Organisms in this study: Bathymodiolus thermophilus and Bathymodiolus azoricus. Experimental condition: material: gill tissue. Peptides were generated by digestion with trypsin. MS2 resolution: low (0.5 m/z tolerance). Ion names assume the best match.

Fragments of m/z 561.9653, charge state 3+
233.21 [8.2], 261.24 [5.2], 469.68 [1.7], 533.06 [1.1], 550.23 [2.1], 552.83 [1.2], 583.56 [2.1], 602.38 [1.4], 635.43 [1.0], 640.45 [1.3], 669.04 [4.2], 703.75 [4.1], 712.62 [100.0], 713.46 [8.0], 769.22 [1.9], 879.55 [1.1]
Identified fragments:
- y6, 602.38
- y12^2, 583.56
- y15^2 +SGN, 712.62
- b2 +FI, 261.24
- a2, 233.21
Proposed sequence: FISGNGGAQHIVGDALK [probable, 90%]
Elemental formula: C74H118N22O23; Calculated mass: 1682.8740 Da; Precursor error: +0.0 ppm; Explained intensity: 81%; Backbone bonds with an ion: 3 of 16; Measured neutral mass: 1682.874 Da